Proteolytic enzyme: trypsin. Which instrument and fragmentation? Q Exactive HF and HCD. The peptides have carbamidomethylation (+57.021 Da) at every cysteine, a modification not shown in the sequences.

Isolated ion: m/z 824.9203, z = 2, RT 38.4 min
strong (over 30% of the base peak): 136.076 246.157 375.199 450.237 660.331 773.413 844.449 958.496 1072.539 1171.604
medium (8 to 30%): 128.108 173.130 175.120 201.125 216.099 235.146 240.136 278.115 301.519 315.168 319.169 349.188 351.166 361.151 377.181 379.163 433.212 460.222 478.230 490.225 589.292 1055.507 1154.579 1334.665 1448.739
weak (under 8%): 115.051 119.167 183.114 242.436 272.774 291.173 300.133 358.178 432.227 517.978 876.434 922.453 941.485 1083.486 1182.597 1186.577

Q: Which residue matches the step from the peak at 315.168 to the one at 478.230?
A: The gap equals 163.062 and corresponds to tyrosine (Y), which has a residue mass of 163.063.

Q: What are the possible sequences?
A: VTGGYVNNALAVDEAR
ID confidence: near certain

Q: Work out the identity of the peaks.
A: 175.120 (y1), 246.157 (y2), 375.199 (y3), 490.225 (y4), 589.292 (y5), 660.331 (y6), 773.413 (y7), 844.449 (y8), 958.496 (y9), 1072.539 (y10), 1171.604 (y11), 1334.665 (y12), 1448.739 (y14), 201.125 (b2), 315.168 (b4), 478.230 (b5), 876.434 (b9), 358.178 (y3-17), 941.485 (y9-17), 1055.507 (y10-17), 1154.579 (y11-17), 183.114 (b2-18), 240.136 (b3-18), 460.222 (b5-18), 173.130 (a2), 450.237 (a5), 115.051 (GG internal), 216.099 (TGG internal), 278.115 (GGY internal), 300.133 (NNA internal), 377.181 (YVN internal), 379.163 (TGGY internal), 136.076 (Y immonium)

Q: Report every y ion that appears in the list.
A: y1, y2, y3, y4, y5, y6, y7, y8, y9, y10, y11, y12 and y14.

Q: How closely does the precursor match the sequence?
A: Error in ppm: +2.7 (calculated m/z 824.9181).

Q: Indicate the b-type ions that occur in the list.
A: b2, b4, b5 and b9.

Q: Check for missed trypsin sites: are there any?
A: None present.